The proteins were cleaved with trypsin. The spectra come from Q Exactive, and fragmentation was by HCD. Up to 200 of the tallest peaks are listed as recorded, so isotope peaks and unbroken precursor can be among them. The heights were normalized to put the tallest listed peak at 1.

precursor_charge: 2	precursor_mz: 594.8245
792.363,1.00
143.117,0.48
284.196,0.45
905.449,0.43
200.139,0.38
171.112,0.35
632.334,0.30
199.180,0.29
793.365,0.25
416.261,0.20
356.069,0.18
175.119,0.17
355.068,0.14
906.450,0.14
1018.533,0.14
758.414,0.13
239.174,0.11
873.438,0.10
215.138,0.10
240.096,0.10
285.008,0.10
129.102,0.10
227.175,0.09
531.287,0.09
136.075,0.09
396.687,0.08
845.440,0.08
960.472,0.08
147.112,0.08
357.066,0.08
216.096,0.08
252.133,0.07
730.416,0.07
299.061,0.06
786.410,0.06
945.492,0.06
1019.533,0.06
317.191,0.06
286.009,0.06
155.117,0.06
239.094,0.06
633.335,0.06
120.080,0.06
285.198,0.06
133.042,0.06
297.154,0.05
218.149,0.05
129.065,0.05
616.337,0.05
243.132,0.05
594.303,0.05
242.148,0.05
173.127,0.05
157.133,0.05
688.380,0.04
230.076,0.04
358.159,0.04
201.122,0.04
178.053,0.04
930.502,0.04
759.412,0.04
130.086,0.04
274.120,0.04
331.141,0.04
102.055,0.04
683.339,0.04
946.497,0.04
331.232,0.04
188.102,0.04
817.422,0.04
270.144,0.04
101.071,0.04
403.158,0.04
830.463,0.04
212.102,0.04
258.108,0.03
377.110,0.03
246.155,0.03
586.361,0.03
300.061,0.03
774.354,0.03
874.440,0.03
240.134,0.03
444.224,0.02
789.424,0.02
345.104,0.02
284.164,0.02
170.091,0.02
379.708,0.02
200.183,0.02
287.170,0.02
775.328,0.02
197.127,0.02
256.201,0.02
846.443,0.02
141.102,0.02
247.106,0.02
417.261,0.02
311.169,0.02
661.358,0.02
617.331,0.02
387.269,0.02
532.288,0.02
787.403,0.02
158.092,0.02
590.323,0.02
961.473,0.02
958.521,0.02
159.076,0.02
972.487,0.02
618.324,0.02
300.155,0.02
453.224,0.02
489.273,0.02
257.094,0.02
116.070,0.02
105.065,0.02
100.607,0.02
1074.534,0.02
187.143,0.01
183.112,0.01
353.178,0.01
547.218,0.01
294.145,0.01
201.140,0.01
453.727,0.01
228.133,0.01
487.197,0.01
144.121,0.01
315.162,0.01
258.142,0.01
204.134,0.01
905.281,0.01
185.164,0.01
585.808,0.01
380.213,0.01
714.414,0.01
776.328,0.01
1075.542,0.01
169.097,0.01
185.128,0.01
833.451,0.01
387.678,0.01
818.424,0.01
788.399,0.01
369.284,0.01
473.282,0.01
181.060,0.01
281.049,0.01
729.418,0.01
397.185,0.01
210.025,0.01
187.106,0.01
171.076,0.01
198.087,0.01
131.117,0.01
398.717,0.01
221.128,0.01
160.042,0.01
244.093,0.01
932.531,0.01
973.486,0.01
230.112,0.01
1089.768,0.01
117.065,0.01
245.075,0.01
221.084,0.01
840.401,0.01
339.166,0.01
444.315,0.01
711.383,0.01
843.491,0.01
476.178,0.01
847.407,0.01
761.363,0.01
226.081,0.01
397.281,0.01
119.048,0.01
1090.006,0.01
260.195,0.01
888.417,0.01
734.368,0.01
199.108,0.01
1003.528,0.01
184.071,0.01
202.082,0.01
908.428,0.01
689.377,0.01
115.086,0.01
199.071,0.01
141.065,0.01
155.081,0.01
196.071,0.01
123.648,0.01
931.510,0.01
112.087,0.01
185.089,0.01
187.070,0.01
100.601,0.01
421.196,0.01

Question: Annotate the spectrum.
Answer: 112.09 -> imm R-NH3, 133.04 -> imm C(cam), 143.12 -> a2, 144.12 -> a2+i, 158.09 -> y1-NH3, 171.11 -> b2, 175.12 -> y1, 199.18 -> IL-CO internal, 200.18 -> IL-CO internal+i, 227.18 -> IL internal, 242.15 -> VAA internal, 246.16 -> y2, 256.20 -> a3, 274.12 -> IC(cam) internal, 284.20 -> b3, 285.20 -> b3+i, 317.19 -> y3, 369.28 -> a4, 377.11 -> C(cam)TD internal, 387.68 -> y7-H2O^2, 396.69 -> y7^2, 397.19 -> y7^2+i, 397.28 -> b4, 416.26 -> y4, 417.26 -> y4+i, 444.22 -> y8-H2O^2, 453.22 -> y8^2, 453.73 -> y8^2+i, 476.18 -> C(cam)TDV internal, 531.29 -> y5, 532.29 -> y5+i, 632.33 -> y6, 633.34 -> y6+i, 774.35 -> y7-H2O, 775.33 -> y7-NH3, 776.33 -> y7-NH3+i, 792.36 -> y7, 793.37 -> y7+i, 888.42 -> y8-NH3, 905.45 -> y8, 906.45 -> y8+i, 1018.53 -> y9, 1019.53 -> y9+i

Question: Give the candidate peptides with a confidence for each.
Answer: GILIC(cam)TDVAAR
Chance of being right: 0.99
Likely also present: EQLEDEILAK, 2+, precursor 594.31. Ions: 147.11 -> y1, 218.15 -> y2, 258.11 -> b2, 331.23 -> y3, 444.32 -> y4, 688.38 -> y6, 817.42 -> y7